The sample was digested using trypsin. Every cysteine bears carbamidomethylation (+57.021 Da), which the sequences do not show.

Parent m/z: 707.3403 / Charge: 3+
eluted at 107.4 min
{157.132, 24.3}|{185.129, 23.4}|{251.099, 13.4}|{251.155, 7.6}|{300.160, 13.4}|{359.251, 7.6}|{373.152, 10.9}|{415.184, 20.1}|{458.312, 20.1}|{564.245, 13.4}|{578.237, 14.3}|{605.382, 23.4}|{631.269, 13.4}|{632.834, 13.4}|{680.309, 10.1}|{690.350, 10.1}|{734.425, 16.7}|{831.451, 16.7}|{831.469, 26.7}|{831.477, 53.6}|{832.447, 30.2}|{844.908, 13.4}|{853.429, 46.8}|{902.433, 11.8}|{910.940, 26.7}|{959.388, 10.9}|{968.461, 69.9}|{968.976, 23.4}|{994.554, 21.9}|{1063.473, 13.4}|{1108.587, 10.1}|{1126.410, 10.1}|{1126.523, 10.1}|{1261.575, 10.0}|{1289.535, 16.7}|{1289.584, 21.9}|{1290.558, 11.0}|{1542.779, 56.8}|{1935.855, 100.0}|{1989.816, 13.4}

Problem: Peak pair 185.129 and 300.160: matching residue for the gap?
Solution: Gap: 115.031 | Match: aspartate (D) | Residue mass: 115.027

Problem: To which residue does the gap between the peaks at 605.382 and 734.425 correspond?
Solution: With a residue mass of 129.043, glutamate (E) matches the gap of 129.043.

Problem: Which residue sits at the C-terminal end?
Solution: It is arginine (R).

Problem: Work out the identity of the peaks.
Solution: 157.132 = a2, 185.129 = b2, 300.160 = b3, 415.184 = b4, 458.312 = y4, 578.237 = b5, 605.382 = y5, 632.834 = y10 2+, 690.350 = y11 2+, 734.425 = y6, 831.469 = y7, 844.908 = y13-NH3 2+, 853.429 = y13 2+, 902.433 = y14-NH3 2+, 910.940 = y14 2+, 968.461 = y15 2+, 994.554 = y8, 1108.587 = y9, 1289.535 = b10, 1542.779 = y12, 1935.855 = y15

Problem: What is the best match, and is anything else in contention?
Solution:
  ALDDYYDRNYPEFVALR	99%

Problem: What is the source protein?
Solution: H(+)-transporting two-sector ATPase (D915_009263, A0A4E0R1S8), residues 89 to 105.

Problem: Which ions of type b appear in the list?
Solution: b2, b3, b4, b5 and b10.